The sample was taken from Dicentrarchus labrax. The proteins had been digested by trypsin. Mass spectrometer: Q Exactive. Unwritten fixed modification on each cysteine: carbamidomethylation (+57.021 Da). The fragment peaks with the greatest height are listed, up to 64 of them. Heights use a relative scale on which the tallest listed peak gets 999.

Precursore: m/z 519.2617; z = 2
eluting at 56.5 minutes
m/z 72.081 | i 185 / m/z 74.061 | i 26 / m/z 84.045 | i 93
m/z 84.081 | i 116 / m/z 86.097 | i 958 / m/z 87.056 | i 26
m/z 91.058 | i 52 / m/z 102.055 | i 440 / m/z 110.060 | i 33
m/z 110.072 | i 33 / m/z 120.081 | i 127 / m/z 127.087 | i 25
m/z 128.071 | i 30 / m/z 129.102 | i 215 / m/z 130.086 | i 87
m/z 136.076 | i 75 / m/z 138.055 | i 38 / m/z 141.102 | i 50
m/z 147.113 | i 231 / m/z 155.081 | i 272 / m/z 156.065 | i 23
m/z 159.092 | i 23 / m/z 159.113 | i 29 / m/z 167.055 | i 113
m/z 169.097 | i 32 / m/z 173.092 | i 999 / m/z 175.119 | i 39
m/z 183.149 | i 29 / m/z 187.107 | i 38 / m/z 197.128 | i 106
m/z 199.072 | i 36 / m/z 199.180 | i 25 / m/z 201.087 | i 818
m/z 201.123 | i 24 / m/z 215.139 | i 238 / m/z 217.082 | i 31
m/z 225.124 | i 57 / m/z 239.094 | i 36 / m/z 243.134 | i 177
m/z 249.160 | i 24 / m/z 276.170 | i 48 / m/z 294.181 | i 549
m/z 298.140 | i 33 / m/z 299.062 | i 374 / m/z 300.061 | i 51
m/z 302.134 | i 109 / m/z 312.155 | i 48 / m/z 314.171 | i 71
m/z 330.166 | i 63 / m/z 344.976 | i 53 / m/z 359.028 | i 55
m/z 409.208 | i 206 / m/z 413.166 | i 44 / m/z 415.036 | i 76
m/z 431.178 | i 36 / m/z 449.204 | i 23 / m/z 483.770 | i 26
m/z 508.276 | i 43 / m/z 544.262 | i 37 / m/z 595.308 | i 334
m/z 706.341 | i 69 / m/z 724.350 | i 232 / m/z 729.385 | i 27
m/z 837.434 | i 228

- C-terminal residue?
  Lysine, i.e. K.

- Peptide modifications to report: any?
  No, none to report.

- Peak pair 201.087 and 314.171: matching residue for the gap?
  It works out to 113.084, which fits leucine or isoleucine (L/I) (residue mass 113.084).

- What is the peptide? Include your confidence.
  {"AELESVDFK": "99%"}

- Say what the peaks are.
  147.113	y1
294.181	y2
409.208	y3
508.276	y4
595.308	y5
724.350	y6
837.434	y7
201.087	b2
314.171	b3
129.102	y1-H2O
130.086	y1-NH3
276.170	y2-H2O
706.341	y6-H2O
173.092	a2
159.113	int SV-CO
169.097	int SV-H2O
187.107	int SV
199.072	int ES-H2O
215.139	int EL-CO
217.082	int ES
225.124	int EL-H2O
243.134	int EL
302.134	int SVD
312.155	int LES-H2O
330.166	int LES
431.178	int ESVD
449.204	int SVDF
72.081	imm. V
84.045	imm. E-H2O
84.081	imm. K-NH3
86.097	imm. L/I
102.055	imm. E
120.081	imm. F

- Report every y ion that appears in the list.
  y1, y2, y3, y4, y5, y6 and y7.